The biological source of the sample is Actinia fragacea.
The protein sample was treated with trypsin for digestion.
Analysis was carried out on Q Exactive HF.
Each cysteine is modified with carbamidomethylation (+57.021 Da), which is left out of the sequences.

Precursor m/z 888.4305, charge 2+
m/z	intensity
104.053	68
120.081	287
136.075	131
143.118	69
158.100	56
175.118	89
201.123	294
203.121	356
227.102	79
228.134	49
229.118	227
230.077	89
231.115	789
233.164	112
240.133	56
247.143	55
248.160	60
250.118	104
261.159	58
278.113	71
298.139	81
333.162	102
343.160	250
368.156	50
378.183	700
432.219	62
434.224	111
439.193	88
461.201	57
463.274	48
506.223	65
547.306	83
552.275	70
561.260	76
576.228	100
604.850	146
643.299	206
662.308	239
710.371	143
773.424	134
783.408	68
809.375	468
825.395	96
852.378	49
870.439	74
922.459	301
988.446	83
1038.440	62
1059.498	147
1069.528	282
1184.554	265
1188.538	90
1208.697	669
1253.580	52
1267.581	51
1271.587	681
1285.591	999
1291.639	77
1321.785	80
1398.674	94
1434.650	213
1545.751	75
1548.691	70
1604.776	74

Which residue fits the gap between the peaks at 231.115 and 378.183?
Measured gap 147.068 versus residue mass 147.068: a match to phenylalanine (F).

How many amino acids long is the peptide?
Number of residues: 15.

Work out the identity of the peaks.
- 248.160: y2
- 434.224: y4
- 547.306: y5
- 710.371: y6
- 825.395: y7
- 1059.498: y9
- 1188.538: y10
- 1285.591: y11
- 643.299: y11++
- 1398.674: y12
- 1545.751: y13
- 231.115: b2
- 378.183: b3
- 1267.581: y11-H2O
- 203.121: a2
- 227.102: PE internal
- 233.164: FL-CO internal
- 247.143: VF internal
- 261.159: FL internal
- 298.139: PEA internal
- 461.201: PEAY internal
- 576.228: PEAYD internal
- 104.053: imm M
- 120.081: imm F
- 136.075: imm Y

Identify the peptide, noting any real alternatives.
MVFLPEAYDYLGETK (0.99)
Further peaks fit a co-eluting peptide: DLNYSDFLFTEQER (2+, m/z 888.91): y1 175.118, b2 229.118, b3 343.160, y3 432.219, b4 506.223, y4 561.260, y5 662.308, y6 809.375, y7 922.459, y8 1069.528, y9 1184.554, y10 1271.587, y11 1434.650, y12 1548.691